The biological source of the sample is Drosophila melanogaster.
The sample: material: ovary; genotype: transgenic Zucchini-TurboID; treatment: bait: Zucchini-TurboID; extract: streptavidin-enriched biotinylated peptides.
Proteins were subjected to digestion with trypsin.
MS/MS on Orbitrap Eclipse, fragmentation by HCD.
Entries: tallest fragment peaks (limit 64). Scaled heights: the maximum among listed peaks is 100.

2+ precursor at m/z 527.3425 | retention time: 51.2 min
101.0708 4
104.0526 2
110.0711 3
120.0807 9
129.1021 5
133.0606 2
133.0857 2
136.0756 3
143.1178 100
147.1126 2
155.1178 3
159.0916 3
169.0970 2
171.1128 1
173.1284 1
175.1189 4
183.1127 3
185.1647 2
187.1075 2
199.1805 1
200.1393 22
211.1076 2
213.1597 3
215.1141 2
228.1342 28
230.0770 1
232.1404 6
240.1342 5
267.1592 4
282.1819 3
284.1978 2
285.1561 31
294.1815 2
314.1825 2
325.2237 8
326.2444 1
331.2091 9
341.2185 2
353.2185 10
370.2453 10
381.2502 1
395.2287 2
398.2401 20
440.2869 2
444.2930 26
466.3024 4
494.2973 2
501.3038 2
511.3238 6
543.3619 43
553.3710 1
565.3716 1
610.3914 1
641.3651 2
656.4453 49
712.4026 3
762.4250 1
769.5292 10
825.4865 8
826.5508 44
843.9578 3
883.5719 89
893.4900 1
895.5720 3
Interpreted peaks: 175.1189 = y1+, 232.1404 = y2+, 331.2091 = y3+, 444.2930 = y4+, 543.3619 = y5+, 656.4453 = y6+, 769.5292 = y7+, 826.5508 = y8+, 883.5719 = y9+, 171.1128 = b1+, 228.1342 = b2+, 285.1561 = b3+, 398.2401 = b4+, 511.3238 = b5+, 610.3914 = b6+, 215.1141 = y2-NH3+, 314.1825 = y3-NH3+, 143.1178 = a1+, 200.1393 = a2+, 370.2453 = a4+, 185.1647 = LV-CO internal, 213.1597 = LV internal, 284.1978 = GLL internal, 326.2444 = LLV internal, 341.2185 = GGLL internal
Candidate: [Carbamidomethyl]-LGGLLVIVGR
Confidence in the match: 80%